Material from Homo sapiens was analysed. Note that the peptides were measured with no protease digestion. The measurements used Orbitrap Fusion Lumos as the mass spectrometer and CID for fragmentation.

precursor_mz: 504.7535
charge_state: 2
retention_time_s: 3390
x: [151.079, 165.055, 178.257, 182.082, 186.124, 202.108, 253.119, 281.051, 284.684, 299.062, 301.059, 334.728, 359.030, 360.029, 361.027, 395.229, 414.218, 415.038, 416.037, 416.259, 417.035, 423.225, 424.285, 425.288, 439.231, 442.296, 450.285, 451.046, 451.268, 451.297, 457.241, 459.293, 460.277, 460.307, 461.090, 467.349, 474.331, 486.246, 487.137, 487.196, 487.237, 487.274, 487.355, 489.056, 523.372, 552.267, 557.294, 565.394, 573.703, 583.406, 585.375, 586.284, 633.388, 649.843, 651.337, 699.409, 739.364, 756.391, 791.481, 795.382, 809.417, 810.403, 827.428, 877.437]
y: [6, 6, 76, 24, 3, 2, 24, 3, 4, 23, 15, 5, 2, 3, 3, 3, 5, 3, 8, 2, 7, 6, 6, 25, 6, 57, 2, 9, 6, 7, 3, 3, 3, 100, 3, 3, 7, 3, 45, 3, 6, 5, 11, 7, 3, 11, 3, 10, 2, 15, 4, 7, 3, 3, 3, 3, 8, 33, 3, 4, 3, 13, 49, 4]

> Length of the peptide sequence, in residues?
The peptide is 10 residues long.

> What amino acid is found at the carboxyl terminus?
The residue is tyrosine (Y).

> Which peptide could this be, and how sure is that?
NVGSVEGLAY, probability 99%

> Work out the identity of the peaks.
y(1) = 182.082, a(2) = 186.124, y(2) = 253.119, y(4) = 423.225, b(5)-H2O = 439.231, b(5) = 457.241, y(5) = 552.267, b(6) = 586.284, y(6) = 651.337, b(8)-NH3 = 739.364, b(8) = 756.391, b(9)-H2O = 809.417, b(9)-NH3 = 810.403, b(9) = 827.428

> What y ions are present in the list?
y1, y2, y4, y5 and y6.